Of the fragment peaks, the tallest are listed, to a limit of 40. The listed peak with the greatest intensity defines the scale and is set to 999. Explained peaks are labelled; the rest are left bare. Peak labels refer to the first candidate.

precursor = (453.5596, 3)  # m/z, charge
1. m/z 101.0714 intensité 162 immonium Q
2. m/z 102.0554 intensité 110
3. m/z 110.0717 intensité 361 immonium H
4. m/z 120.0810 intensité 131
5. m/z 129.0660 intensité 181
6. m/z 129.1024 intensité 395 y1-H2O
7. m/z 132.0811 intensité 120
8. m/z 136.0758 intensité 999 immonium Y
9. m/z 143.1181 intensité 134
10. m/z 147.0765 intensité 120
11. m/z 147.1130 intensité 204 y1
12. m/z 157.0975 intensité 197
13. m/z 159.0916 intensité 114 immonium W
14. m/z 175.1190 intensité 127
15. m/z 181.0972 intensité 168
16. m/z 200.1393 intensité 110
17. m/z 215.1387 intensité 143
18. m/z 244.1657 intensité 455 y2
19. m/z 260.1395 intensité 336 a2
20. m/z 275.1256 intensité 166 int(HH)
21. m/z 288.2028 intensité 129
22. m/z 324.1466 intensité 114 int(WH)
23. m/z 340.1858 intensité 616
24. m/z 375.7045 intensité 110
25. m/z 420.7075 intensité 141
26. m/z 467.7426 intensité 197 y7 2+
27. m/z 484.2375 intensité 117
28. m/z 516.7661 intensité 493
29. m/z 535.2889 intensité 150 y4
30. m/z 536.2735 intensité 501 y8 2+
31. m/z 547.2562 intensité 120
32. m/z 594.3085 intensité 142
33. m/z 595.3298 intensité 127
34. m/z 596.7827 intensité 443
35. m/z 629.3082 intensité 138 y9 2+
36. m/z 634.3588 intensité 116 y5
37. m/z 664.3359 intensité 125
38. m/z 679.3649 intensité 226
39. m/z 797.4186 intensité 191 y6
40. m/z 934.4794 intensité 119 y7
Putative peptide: TWHHYVYQPK (confident, 99%)
Mods: none
Chemical formula: C66H87N17O15
Monoisotopic mass: 1357.6568 Da
Precursor error: +0.2 ppm
Explained intensity: 52%
Bonds covered: 8 of 9
Protein match: Zinc finger protein 608 (ZNF608, Q9ULD9)
Taxon: Homo sapiens

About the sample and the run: The sample is from Homo sapiens. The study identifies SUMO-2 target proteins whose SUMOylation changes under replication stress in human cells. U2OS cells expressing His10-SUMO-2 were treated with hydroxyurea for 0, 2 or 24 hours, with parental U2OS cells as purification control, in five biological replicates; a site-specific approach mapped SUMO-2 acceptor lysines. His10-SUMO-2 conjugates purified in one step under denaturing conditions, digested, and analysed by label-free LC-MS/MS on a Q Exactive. Sample conditions: strain: U2OS; treatment: untreated; time: 0 h; extract: His10-SUMO-2 conjugate purification (denaturing). The protease here was trypsin. Ion dissociation was performed by HCD.